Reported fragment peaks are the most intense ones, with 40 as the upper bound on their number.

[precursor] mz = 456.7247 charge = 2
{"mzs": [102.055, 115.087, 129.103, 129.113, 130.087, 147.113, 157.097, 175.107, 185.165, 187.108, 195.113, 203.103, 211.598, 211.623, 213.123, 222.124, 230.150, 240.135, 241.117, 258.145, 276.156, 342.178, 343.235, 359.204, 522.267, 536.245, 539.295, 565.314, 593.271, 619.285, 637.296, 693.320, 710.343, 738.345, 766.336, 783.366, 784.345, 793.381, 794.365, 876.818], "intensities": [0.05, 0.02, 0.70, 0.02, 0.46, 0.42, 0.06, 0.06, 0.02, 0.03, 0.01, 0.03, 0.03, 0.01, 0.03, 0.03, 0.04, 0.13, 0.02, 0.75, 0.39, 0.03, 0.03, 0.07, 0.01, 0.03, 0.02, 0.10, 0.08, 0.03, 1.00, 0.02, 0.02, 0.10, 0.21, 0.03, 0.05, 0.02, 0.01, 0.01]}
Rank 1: TTRYDEK - very strong, 98%
PTMs: none
Elemental formula: C38H61N11O15
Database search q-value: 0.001
From protein: Carboxypeptidase 1 (ypwA, P50848)
Organism: Bacillus subtilis
Observed mass: 911.435 Da
Specificity: one end was not made by the enzyme
Residues whose order the peaks leave open: none
Peak annotations: 102.055 is imm(E) | 129.103 is y1-H2O | 129.113 is imm(R) | 130.087 is y1-NH3 | 147.113 is y1 | 175.107 is a2 | 203.103 is b2 | 258.145 is y2-H2O | 276.156 is y2 | 342.178 is b3-NH3 | 359.204 is b3 | 522.267 is b4 | 536.245 is internal TRYD | 619.285 is b5-H2O | 637.296 is b5 | 693.320 is y5-NH3 | 710.343 is y5 | 738.345 is a6 | 766.336 is b6 | 793.381 is y6-H2O | 794.365 is y6-NH3

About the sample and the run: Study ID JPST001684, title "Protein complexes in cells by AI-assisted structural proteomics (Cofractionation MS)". Sample from Bacillus subtilis subsp. subtilis str. 168. Conditions of this sample: strain: 168. Proteins were proteolysed with trypsin. Acquired on Q Exactive.